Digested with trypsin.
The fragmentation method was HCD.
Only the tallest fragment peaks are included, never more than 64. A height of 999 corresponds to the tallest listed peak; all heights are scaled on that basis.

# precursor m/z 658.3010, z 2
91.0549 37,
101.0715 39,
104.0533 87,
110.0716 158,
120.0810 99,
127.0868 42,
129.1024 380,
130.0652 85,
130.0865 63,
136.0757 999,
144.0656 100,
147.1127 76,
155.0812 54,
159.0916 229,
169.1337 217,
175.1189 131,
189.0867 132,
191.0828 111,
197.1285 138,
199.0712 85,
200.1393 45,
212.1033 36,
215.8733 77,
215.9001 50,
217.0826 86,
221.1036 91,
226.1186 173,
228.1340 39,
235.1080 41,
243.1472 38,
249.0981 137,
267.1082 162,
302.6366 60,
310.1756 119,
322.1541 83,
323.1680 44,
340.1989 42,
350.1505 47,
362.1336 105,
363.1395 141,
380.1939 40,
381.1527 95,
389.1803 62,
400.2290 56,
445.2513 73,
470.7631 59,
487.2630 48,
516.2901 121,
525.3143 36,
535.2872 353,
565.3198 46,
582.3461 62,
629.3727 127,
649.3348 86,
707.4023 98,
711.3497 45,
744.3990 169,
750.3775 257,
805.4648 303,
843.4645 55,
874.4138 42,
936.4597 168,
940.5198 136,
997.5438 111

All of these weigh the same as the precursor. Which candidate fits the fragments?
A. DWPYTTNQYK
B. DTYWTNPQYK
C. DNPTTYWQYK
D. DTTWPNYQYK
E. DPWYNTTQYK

B; DTYWTNPQYK. Matched b and y ions: 2 for A, 7 for B, 2 for C, 3 for D and 2 for E.

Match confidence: 0.99
Peak annotations:
mz,ion
101.0715,Q immonium
129.1024,y(1)-H2O
130.0865,y(1)-NH3
136.0757,Y immonium
147.1127,y(1)
159.0916,W immonium
189.0867,a(2)
199.0712,b(2)-H2O
217.0826,b(2)
310.1756,y(2)
362.1336,b(3)-H2O
389.1803,internal PQY
535.2872,y(4)
649.3348,y(5)
750.3775,y(6)
936.4597,y(7)
Apparently also in the isolation window: MSTGPVDLAAAQR [z=2] - y(1) 175.1189, y(4) 445.2513, y(5) 516.2901, y(6) 629.3727, y(7) 744.3990, y(8) 843.4645, y(9) 940.5198, y(10) 997.5438